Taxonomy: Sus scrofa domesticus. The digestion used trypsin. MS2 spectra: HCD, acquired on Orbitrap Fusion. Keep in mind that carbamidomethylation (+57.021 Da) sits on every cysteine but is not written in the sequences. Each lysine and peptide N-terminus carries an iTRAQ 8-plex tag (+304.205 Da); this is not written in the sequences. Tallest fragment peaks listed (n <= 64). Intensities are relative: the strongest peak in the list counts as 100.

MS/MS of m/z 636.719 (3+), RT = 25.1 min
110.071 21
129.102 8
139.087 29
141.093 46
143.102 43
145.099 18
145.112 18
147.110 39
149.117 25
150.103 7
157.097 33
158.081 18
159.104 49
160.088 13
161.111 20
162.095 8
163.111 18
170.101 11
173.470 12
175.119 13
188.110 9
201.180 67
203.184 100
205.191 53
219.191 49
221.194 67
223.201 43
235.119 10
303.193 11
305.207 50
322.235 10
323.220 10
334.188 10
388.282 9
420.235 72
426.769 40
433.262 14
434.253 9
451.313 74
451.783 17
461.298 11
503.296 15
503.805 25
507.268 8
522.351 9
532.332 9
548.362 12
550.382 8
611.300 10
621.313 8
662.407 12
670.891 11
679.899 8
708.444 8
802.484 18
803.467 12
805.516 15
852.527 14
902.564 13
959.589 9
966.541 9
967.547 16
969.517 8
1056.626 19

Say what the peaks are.
cleaved tag 305.21, b1 420.24, b2²⁺ 426.77, y1 451.31, y6²⁺ 451.78, b4²⁺ 503.81, y2 550.38, b8-H2O²⁺ 670.89, b8²⁺ 679.90, y4 708.44, y5 805.52, b2 852.53, y6 902.56, y7 959.59, y8 1056.63

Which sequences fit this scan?
DKPGPPASVK (fairly high, 90%)

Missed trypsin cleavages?
Zero.

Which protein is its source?
Titin (A0A480SN35), residues 14162 to 14171 (not unique: other genes encoding it, 19).

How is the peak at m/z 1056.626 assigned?
At m/z 1056.626: y8, corresponding to the last 8 residues (PGPPASVK), charge 1+.